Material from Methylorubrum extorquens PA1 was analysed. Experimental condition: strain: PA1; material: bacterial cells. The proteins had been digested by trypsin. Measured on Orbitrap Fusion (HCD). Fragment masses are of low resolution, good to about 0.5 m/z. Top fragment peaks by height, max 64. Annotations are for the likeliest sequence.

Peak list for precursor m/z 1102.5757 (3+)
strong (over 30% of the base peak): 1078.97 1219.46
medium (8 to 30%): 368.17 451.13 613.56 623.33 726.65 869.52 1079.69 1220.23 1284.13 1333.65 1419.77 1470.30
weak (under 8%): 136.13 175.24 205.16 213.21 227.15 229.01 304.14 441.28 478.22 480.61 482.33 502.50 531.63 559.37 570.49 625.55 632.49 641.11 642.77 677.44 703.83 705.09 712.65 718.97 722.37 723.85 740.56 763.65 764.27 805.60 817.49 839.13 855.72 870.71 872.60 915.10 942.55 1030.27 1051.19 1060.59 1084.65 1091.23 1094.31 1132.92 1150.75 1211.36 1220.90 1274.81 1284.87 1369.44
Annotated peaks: 175.24 -> y1; 613.56 -> y5; 726.65 -> y6; 1030.27 -> y19^2; 1078.97 -> y20^2; 1219.46 -> y23^2; 1284.13 -> y24^2; 1333.65 -> y25^2; 1419.77 -> y27^2; 205.16 -> b2; 368.17 -> b3; 570.49 -> b5; 740.56 -> b7; 869.52 -> b8; 1150.75 -> b11; 451.13 -> b4-H2O; 623.33 -> b6-H2O; 136.13 -> immonium Y
Possible sequences: {"M(ox)GYTTAVEPALPPSNALATHLELADIPLLDR": "90%"}
Calculated monoisotopic mass: 3304.7013 Da; Share of listed intensity explained: 58%; Bonds covered: 12 of 30; Order not fixed by the main ion series: M1-G2, P9-L11, P13-D25, P27-D30